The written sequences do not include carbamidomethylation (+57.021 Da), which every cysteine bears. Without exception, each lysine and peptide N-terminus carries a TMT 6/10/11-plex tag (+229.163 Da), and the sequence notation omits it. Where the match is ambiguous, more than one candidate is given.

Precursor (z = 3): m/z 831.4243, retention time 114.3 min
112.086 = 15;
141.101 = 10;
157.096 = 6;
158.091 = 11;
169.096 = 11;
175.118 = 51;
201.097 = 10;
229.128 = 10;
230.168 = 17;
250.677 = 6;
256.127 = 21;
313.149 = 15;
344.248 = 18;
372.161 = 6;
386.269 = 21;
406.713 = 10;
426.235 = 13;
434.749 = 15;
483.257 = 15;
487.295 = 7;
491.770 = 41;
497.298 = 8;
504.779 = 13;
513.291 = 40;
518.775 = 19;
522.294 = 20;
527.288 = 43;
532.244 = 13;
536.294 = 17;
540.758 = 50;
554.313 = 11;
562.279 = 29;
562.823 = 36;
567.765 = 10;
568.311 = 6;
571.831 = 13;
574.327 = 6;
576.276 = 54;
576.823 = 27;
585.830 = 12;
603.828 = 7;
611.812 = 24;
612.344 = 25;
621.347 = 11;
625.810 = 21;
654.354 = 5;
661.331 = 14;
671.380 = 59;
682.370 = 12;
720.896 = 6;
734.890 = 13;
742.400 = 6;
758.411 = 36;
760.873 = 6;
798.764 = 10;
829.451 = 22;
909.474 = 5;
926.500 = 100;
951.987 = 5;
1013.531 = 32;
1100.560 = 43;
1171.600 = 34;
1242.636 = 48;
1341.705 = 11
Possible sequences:
1. RRS(ph)GAENAVAASSPASPSGALAR (99%)
Mods: phosphorylation on S3 | Theoretical neutral mass: 2491.2496 Da | Precursor error: +0.6 ppm | Cleavages seen: 14 of 22 | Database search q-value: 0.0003 | Measured neutral mass: 2491.251 Da | Stretches of unproven order: R2-N7, G19-A22
Annotated peaks:
- 112.086: immonium R-NH3
- 141.101: internal PA-CO
- 158.091: y1-NH3
- 169.096: internal PA
- 175.118: y1
- 229.128: y2-NH3
- 230.168: cleaved tag
- 256.127: internal SPA
- 313.149: internal PSGA
- 386.269: b1
- 406.713: y9-NH3^2
- 426.235: internal PSGAL
- 434.749: b6-H3PO4^2
- 487.295: y5
- 491.770: b7-H3PO4^2
- 527.288: b8-H3PO4^2
- 532.244: b7-NH3^2
- 540.758: b7^2
- 567.765: b8-NH3^2
- 574.327: y6
- 576.276: b8^2
- 576.823: b9-H3PO4^2
- 612.344: b10-H3PO4^2
- 625.810: b9^2
- 654.354: y7-NH3
- 661.331: b10^2
- 671.380: y7
- 734.890: b13-H3PO4^2
- 758.411: y8
- 798.764: p-H3PO4^3
- 829.451: y9
- 909.474: y10-NH3
- 926.500: y10
- 1013.531: y11
- 1100.560: y12
- 1171.600: y13
- 1242.636: y14
- 1341.705: y15

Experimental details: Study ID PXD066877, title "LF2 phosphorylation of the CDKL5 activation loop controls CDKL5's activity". Taxon: Chlamydomonas reinhardtii. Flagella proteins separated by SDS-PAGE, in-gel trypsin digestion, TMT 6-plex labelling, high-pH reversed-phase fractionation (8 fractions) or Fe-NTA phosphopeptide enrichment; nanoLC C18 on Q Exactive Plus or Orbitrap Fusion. Sample conditions: method: TMT 6-plex, Q Exactive Plus. Proteins were digested with trypsin. Method used for fragmentation: HCD.